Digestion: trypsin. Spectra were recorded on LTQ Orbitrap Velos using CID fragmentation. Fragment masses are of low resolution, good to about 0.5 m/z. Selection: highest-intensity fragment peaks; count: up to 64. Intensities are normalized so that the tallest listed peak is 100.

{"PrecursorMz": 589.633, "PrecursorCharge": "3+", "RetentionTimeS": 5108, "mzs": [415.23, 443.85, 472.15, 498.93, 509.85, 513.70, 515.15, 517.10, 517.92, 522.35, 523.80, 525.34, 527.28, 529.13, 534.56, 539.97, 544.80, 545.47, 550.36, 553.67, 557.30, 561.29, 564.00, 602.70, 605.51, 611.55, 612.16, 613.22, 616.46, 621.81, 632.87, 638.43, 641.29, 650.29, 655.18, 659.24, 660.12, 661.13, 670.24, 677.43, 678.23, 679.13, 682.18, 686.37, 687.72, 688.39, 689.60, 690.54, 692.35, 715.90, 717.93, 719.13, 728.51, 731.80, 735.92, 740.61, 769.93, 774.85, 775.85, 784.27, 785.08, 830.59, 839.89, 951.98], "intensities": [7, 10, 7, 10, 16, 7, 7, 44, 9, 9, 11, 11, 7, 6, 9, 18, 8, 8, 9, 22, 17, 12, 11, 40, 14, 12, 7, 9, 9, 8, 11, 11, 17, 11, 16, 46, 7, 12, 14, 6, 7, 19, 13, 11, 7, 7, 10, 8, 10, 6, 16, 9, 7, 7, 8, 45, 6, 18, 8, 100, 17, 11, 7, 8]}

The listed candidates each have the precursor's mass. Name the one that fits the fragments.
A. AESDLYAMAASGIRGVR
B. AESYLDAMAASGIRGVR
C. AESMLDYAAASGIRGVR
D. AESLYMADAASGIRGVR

B - AESYLDAMAASGIRGVR. Matched fragment ions of the b and y series: 7 for A, 10 for B, 6 for C and 7 for D.

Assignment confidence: 99%
Labelled peaks: 443.85 = y(9)^2+ | 544.80 = y(11)^2+ | 602.70 = y(12)^2+ | 659.24 = y(13)^2+ | 740.61 = y(14)^2+ | 784.27 = y(15)^2+